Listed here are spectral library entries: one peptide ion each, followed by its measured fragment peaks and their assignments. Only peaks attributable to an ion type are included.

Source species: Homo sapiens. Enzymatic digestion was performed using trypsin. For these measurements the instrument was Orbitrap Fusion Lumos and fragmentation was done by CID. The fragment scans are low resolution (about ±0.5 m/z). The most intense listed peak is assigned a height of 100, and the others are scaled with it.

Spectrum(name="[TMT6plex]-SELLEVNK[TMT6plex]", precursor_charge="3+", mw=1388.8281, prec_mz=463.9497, peak_mz=[245.8,295.3,336.9,359.8,376.3,377.3,401.5,446.2,450.7,458.2,490.3,491.3,559.2,560.4,572.4,573.3,589.4,590.4,672.4,718.4,719.4,801.5,900.5], h=[9,35,16,13,30,9,40,11,100,16,85,27,10,4,8,3,13,5,15,2,1,52,3], annotation=["y2^2+","y3^2+","b4^2+","y4^2+","y1","y1 13C","b5^2+","b2","b6^2+","precursor-18^3+","y2","y2 13C","b3","b3 13C","y3-17","y3-17 13C","y3","y3 13C","b4","y4","y4 13C","b5","b6"])
How sure: 0.99